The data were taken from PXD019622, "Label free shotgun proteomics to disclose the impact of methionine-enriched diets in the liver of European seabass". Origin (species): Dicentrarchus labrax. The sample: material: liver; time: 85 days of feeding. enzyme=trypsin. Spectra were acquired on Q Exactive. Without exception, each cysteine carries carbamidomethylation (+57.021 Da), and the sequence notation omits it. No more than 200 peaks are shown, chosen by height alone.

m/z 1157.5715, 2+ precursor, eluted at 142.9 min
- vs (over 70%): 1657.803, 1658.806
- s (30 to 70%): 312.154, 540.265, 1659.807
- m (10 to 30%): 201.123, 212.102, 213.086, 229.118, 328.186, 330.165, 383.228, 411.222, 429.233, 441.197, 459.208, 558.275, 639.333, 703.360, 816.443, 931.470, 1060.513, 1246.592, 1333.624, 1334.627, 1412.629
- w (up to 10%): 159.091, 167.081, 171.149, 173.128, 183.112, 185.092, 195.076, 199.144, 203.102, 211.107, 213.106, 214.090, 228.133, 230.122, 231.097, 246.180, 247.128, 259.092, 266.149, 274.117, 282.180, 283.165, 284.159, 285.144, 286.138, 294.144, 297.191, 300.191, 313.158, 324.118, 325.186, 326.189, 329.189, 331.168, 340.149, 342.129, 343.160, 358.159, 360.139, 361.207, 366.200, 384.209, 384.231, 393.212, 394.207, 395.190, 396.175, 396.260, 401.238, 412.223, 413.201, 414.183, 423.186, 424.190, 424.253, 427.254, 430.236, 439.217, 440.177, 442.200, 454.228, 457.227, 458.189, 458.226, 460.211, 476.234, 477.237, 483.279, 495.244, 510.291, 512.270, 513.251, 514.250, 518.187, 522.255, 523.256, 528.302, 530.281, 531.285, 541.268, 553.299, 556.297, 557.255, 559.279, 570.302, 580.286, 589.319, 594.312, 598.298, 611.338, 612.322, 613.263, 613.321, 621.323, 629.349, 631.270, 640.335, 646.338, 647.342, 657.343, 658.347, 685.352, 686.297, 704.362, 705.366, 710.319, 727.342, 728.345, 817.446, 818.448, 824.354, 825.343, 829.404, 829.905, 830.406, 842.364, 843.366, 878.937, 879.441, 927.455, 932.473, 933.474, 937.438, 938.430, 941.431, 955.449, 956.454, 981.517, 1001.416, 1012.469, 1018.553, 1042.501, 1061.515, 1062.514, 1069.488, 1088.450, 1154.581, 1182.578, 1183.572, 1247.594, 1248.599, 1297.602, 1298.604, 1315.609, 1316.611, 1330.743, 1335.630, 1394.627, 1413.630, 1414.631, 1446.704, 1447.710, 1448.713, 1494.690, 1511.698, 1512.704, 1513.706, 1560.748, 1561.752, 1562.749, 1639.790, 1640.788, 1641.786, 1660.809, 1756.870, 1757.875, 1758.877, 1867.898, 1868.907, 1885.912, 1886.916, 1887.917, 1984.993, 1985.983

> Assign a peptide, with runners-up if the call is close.
ETVVEVPNISWEDIGGLDDVK (0.99)

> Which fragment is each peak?
- 159.091: imm W
- 171.149: internal VV-CO
- 173.128: internal TV-CO
- 183.112: internal TV-H2O
- 199.144: internal VV
- 201.123: internal TV
- 203.102: a(2)+
- 211.107: internal VE-H2O
- 212.102: internal PN
- 213.086: b(2)-H2O+
- 213.106: internal PN isotope
- 214.090: b(2)-H2O+ isotope
- 228.133: internal NI
- 229.118: internal VE
- 230.122: internal VE isotope
- 231.097: b(2)+
- 246.180: y(2)+
- 274.117: internal SW
- 282.180: internal TVV-H2O
- 286.138: internal DIG
- 300.191: internal TVV
- 312.154: b(3)-H2O+
- 313.158: b(3)-H2O+ isotope
- 325.186: internal PNI
- 326.189: internal PNI isotope
- 328.186: internal VVE
- 329.189: internal VVE isotope
- 330.165: b(3)+
- 331.168: b(3)+ isotope
- 340.149: internal EDI-H2O
- 343.160: internal DIGG
- 358.159: internal EDI
- 361.207: y(3)+
- 401.238: a(4)+
- 411.222: b(4)-H2O+
- 412.223: b(4)-H2O+ isotope
- 424.253: internal VPNI
- 427.254: internal VVEV
- 429.233: b(4)+
- 430.236: b(4)+ isotope
- 458.226: y(4)-H2O+
- 459.208: y(4)-NH3+
- 460.211: y(4)-NH3+ isotope
- 476.234: y(4)+
- 477.237: y(4)+ isotope
- 518.187: internal SWED
- 530.281: a(5)+
- 531.285: a(5)+ isotope
- 540.265: b(5)-H2O+
- 541.268: b(5)-H2O+ isotope
- 558.275: b(5)+
- 559.279: b(5)+ isotope
- 589.319: y(5)+
- 598.298: internal PNISW
- 629.349: a(6)+
- 639.333: b(6)-H2O+
- 640.335: b(6)-H2O+ isotope
- 646.338: y(6)+
- 647.342: y(6)+ isotope
- 657.343: b(6)+
- 658.347: b(6)+ isotope
- 685.352: y(7)-H2O+
- 703.360: y(7)+
- 704.362: y(7)+ isotope
- 705.366: y(7)+ 2nd isotope
- 727.342: internal PNISWE
- 728.345: internal PNISWE isotope
- 816.443: y(8)+
- 817.446: y(8)+ isotope
- 818.448: y(8)+ 2nd isotope
- 829.404: y(15)++
- 829.905: y(15)++ isotope
- 830.406: y(15)++ 2nd isotope
- 878.937: y(16)++
- 879.441: y(16)++ isotope
- 931.470: y(9)+
- 932.473: y(9)+ isotope
- 933.474: y(9)+ 2nd isotope
- 981.517: b(9)+
- 1042.501: y(10)-H2O+
- 1060.513: y(10)+
- 1061.515: y(10)+ isotope
- 1062.514: y(10)+ 2nd isotope
- 1246.592: y(11)+
- 1247.594: y(11)+ isotope
- 1248.599: y(11)+ 2nd isotope
- 1315.609: y(12)-H2O+
- 1316.611: y(12)-H2O+ isotope
- 1333.624: y(12)+
- 1334.627: y(12)+ isotope
- 1335.630: y(12)+ 2nd isotope
- 1446.704: y(13)+
- 1447.710: y(13)+ isotope
- 1448.713: y(13)+ 2nd isotope
- 1560.748: y(14)+
- 1561.752: y(14)+ isotope
- 1562.749: y(14)+ 2nd isotope
- 1639.790: y(15)-H2O+
- 1640.788: y(15)-NH3+
- 1641.786: y(15)-NH3+ isotope
- 1657.803: y(15)+
- 1658.806: y(15)+ isotope
- 1659.807: y(15)+ 2nd isotope
- 1660.809: y(15)+ 3rd isotope
- 1756.870: y(16)+
- 1757.875: y(16)+ isotope
- 1758.877: y(16)+ 2nd isotope
- 1867.898: y(17)-H2O+
- 1868.907: y(17)-H2O+ isotope
- 1885.912: y(17)+
- 1886.916: y(17)+ isotope
- 1887.917: y(17)+ 2nd isotope
- 1984.993: y(18)+
- 1985.983: y(18)+ isotope

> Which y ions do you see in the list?
y2, y3, y4, y5, y6, y7, y8, y9, y10, y11, y12, y13, y14, y15, y16, y17 and y18.

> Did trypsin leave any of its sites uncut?
No missed sites.

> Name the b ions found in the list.
b2, b3, b4, b5, b6 and b9.